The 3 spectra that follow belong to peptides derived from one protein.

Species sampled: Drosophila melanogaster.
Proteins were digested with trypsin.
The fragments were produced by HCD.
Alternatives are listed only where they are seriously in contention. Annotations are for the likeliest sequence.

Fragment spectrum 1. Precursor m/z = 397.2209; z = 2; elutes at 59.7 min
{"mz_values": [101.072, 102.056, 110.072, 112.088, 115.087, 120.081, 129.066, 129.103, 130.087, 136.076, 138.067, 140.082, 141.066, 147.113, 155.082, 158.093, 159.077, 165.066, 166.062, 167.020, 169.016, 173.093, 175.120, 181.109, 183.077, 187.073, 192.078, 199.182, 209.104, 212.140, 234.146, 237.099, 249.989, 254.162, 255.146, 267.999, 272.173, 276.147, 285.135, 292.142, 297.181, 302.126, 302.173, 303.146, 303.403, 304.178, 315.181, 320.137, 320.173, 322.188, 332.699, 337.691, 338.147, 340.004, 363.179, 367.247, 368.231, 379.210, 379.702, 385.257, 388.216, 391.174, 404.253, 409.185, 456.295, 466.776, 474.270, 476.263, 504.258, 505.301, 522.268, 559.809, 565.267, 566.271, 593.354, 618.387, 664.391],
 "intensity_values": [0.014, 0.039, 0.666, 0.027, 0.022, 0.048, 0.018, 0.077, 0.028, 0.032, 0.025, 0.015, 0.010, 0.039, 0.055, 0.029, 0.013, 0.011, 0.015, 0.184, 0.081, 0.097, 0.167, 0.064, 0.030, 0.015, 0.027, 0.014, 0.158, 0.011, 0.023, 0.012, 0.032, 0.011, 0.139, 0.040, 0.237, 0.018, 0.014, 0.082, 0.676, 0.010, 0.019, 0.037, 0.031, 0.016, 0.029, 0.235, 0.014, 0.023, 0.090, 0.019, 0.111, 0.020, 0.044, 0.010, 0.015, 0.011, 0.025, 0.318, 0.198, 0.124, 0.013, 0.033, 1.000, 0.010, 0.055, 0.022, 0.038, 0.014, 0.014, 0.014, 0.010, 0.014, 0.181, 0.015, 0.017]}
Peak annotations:
102.06	a1
110.07	H immonium
112.09	R-NH3 immonium
158.09	y1-NH3
173.09	a2
175.12	y1
181.11	int. AH-CO
183.08	b2-H2O
209.10	int. AH
254.16	y2-H2O
255.15	y2-NH3
272.17	y2
297.18	y5 2+
320.14	b3-H2O
322.19	int. HAL
332.70	y6 2+
338.15	b3
367.25	y3-H2O
368.23	y3-NH3
385.26	y3
388.22	prec-H2O 2+
391.17	b4-H2O
409.19	b4
456.30	y4
504.26	b5-H2O
522.27	b5
593.35	y5
664.39	y6
Peptide call: EAHALPR
Reliability: 99%

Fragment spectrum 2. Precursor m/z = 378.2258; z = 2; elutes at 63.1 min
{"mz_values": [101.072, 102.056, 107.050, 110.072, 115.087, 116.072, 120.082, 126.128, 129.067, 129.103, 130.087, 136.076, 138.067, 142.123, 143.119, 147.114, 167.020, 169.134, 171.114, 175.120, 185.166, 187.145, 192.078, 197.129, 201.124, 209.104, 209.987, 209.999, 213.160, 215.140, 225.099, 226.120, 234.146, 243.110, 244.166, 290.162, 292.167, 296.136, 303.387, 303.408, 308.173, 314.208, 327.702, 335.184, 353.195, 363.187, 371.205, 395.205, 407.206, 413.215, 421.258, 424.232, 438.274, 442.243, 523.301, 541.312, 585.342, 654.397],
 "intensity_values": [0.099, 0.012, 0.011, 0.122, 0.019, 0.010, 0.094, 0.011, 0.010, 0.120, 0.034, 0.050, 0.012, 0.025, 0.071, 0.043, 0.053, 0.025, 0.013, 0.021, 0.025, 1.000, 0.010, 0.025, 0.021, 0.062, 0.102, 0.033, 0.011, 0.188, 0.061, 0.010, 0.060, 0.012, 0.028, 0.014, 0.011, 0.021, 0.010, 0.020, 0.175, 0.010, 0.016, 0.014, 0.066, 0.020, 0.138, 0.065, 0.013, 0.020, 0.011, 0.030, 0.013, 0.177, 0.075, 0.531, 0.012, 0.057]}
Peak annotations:
110.07	H immonium
129.10	y1-H2O
130.09	y1-NH3
143.12	int. VA-CO
147.11	y1
171.11	int. VA
185.17	int. LV-CO
187.15	a2
197.13	b2-H2O
209.10	int. AH
213.16	int. LV
215.14	b2
225.10	int. HS
234.15	y2
296.14	int. AHS
308.17	int. VAH
314.21	b3
327.70	y6 2+
353.20	y3-H2O
371.21	y3
395.21	int. VAHS
421.26	int. LVAH
424.23	y4-H2O
442.24	y4
523.30	y5-H2O
541.31	y5
654.40	y6
Peptide call: TLVAHSK
Reliability: 99%

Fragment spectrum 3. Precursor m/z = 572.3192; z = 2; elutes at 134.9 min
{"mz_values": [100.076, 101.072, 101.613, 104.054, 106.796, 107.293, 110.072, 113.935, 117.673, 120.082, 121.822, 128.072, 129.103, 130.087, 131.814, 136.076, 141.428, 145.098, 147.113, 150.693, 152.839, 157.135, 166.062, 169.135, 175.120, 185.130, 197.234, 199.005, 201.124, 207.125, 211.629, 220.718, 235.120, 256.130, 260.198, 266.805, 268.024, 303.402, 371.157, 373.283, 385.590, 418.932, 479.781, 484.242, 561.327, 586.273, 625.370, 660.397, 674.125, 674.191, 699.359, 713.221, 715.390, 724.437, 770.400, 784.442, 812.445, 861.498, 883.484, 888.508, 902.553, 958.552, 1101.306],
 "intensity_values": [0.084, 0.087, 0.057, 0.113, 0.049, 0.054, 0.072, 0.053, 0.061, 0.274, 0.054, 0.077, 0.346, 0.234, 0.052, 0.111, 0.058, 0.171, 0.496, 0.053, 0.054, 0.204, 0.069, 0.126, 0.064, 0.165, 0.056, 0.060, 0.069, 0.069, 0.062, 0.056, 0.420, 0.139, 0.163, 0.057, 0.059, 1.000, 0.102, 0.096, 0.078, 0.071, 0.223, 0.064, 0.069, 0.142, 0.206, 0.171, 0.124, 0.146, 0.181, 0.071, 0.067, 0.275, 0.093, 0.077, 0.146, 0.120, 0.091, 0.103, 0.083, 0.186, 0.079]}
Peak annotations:
100.08	a1
101.07	Q immonium
128.07	b1
129.10	y1-H2O
130.09	y1-NH3
147.11	y1
256.13	b2
260.20	y2
371.16	b3
484.24	b4
561.33	y5
660.40	y6
888.51	y8
Peptide call: [Formyl]-VQDLVEATLK
Reliability: 90%

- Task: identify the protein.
  Pyruvate dehydrogenase E1 component subunit beta, mitochondrial (Pdhb, Q7K5K3).

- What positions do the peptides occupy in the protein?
  TLVAHSK (234-240), EAHALPR (335-341), VQDLVEATLK (342-351).

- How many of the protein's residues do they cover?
  The covered part amounts to 24 of 365 residues (7%).